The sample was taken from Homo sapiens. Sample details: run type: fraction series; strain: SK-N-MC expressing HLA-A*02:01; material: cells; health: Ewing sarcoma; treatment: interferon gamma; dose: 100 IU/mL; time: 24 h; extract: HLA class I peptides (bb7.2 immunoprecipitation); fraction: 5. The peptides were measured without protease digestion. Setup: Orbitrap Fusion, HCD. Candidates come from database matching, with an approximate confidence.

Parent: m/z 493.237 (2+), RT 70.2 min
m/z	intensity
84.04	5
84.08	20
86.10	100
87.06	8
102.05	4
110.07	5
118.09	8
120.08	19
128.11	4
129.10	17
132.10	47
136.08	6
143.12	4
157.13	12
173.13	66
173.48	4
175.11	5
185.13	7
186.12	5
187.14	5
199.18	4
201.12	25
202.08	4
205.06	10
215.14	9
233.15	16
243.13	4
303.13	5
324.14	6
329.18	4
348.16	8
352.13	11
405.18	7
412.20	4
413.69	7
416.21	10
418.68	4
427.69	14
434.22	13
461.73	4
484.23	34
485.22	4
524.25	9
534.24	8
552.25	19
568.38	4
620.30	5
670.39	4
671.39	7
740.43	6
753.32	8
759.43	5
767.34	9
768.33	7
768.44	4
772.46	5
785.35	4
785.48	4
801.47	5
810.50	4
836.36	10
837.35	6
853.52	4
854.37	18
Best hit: SIM[+15.9949]GFSNTL - confident
Matched intensity: 70% | Bonds covered: 6 of 8 | Neutral mass: 984.459 Da
Ion assignments:
y1: 132.10
y2: 233.15
y4: 434.22
y7: 785.35
b2: 201.12
b3: 348.16
b4: 405.18
b5: 552.25
b7: 753.32
b8: 854.37
y2-H2O: 215.14
y3-H2O: 329.18
y4-H2O: 416.21
y6-H2O: 620.30
y7-H2O: 767.34
y7-NH3: 768.33
b5-H2O: 534.24
b8-H2O: 836.36
b8-NH3: 837.35
a2: 173.13
a5: 524.25
precursor-H2O^2: 484.23
int SN: 202.08
int M[+15.9949]G: 205.06
int SNT: 303.13
int M[+15.9949]GF: 352.13
imm L/I: 86.10
imm N: 87.06
imm F: 120.08